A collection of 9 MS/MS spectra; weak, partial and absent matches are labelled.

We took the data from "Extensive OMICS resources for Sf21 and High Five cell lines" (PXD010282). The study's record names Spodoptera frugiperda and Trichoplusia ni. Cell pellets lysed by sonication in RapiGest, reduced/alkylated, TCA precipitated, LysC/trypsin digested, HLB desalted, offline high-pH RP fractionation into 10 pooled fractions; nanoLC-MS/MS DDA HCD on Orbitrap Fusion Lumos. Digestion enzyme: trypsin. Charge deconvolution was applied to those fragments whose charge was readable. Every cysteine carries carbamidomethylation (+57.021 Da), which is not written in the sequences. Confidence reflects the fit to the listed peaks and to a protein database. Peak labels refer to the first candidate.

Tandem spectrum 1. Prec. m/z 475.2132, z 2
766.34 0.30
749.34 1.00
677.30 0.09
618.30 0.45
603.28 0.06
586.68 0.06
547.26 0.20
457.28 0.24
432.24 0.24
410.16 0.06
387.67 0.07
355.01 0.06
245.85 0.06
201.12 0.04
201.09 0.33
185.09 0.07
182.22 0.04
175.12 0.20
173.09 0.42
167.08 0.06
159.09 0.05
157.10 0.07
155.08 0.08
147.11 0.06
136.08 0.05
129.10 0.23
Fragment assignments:
749.34	y6
618.30	y5
173.09	a2
201.09	b2
432.24	y3
547.26	y4
175.12	y1
159.09	imm. W
Plausible peptides:
1) AEMADWAR - 95%
Monoisotopic mass: 948.4124 Da
Explained intensity: 63%
Cleavages seen: 5 of 7

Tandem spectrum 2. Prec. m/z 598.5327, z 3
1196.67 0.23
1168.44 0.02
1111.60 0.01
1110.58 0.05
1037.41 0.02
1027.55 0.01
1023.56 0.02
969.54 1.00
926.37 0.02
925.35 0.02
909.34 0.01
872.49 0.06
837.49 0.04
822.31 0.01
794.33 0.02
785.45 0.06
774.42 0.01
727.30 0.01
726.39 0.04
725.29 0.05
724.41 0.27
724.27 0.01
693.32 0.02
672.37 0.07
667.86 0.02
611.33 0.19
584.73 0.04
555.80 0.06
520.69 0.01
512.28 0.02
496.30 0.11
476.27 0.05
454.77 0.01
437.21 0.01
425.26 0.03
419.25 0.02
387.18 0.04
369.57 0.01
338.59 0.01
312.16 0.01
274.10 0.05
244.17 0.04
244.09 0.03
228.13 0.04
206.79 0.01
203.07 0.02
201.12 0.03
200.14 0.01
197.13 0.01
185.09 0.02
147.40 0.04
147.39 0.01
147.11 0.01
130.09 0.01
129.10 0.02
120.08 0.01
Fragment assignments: no assignments
Plausible peptides: no peptide assigned

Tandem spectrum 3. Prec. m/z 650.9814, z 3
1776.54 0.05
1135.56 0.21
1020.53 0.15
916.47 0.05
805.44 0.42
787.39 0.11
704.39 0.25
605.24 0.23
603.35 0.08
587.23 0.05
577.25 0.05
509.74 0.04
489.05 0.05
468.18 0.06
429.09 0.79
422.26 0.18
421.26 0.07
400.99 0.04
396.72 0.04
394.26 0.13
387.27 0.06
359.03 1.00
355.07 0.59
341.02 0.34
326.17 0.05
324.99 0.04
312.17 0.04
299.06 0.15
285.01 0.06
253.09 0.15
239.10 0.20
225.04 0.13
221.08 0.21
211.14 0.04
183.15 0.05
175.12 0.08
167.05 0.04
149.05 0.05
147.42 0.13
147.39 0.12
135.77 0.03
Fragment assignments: no assignments
Plausible peptides: none found

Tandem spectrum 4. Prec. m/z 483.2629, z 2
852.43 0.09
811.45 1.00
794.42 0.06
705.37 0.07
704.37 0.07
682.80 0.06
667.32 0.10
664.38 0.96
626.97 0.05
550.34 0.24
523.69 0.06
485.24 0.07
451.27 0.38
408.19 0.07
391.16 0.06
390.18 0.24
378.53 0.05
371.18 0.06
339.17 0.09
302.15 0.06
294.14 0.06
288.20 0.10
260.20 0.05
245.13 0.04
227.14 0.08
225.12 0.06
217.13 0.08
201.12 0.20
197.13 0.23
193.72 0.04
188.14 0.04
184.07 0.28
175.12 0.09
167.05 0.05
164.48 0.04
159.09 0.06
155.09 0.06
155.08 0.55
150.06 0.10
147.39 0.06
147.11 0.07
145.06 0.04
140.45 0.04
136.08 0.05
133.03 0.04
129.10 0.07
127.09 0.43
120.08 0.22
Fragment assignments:
811.45	y6
664.38	y5
155.08	b2
127.09	a2
451.27	y3
550.34	y4
120.08	imm. F
288.20	y2
175.12	y1
217.13	PF-CO internal
302.15	b3
794.42	y6-NH3
136.08	imm. Y
245.13	PF internal
Plausible peptides:
1) GPFNVYLR - 95%
Monoisotopic mass: 964.5131 Da
Explained intensity: 61%
Cleavages seen: 6 of 7

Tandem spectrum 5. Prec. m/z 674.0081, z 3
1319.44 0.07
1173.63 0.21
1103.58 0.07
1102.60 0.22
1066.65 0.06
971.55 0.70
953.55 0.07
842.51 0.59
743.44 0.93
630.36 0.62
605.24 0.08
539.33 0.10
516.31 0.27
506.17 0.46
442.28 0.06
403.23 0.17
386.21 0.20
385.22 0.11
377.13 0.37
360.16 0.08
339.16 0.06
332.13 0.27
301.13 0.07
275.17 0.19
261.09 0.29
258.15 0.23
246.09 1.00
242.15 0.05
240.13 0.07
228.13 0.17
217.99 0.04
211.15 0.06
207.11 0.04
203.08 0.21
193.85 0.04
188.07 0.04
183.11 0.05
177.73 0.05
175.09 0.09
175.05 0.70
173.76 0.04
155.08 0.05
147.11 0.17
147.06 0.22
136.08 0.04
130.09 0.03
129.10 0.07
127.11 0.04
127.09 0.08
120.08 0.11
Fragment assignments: no assignments
Plausible peptides: not identified

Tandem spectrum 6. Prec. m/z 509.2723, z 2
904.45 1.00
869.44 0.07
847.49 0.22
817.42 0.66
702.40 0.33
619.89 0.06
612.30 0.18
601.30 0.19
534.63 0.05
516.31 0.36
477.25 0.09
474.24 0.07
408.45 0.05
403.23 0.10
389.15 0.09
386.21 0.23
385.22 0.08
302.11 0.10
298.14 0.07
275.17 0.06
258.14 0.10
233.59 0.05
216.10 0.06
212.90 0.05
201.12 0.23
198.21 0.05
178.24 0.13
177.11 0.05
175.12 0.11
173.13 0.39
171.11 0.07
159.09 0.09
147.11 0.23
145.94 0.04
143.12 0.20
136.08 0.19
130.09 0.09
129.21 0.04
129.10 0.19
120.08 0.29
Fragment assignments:
904.45	y7
817.42	y6
173.13	a2
516.31	y4
702.40	y5
201.12	b2
386.21	y3-NH3
147.11	y1
129.10	y1-H2O
302.11	DW internal
403.23	y3
258.14	y2-NH3
389.15	SDW internal
159.09	imm. W
130.09	y1-NH3
385.22	y3-H2O
298.14	b3-H2O
275.17	y2
Plausible peptides:
1) LSDWLQQK - 99%
Monoisotopic mass: 1016.5291 Da
Explained intensity: 65%
Cleavages seen: 7 of 7

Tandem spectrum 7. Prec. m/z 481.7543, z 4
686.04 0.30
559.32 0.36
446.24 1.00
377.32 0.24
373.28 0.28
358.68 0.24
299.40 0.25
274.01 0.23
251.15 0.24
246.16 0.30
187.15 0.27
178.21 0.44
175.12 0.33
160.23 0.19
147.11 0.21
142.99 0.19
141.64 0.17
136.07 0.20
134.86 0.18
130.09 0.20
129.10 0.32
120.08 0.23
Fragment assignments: no assignments
Plausible peptides: no reliable match

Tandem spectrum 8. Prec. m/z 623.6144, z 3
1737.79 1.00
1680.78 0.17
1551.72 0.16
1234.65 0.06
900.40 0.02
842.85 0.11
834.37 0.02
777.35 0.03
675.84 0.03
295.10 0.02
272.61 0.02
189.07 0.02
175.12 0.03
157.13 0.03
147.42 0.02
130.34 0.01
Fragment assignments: no assignments
Plausible peptides: unknown

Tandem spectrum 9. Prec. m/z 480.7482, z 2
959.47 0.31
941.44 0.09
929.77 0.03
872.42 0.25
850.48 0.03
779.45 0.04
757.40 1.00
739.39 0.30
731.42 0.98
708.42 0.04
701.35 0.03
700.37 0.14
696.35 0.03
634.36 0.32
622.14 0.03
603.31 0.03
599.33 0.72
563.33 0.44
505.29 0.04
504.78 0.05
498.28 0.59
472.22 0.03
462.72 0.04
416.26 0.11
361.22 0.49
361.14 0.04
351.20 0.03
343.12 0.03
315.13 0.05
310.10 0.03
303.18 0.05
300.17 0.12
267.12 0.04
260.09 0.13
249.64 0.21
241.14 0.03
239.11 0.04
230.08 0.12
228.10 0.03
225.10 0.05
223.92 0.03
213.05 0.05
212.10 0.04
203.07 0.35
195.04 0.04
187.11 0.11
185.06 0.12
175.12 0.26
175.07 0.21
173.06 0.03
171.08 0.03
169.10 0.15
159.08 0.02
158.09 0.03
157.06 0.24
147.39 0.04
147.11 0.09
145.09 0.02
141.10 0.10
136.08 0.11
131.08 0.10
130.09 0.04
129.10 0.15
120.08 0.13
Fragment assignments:
731.42	y6
563.33	y4
634.36	y5
175.12	y1
120.08	imm. F
230.08	b2
416.26	y3
303.18	y2
213.05	b2-NH3
310.10	b3-NH3
158.09	y1-NH3
Plausible peptides:
1) DNPAFLQR - 98%
Monoisotopic mass: 959.4825 Da
Explained intensity: 26%
Cleavages seen: 6 of 7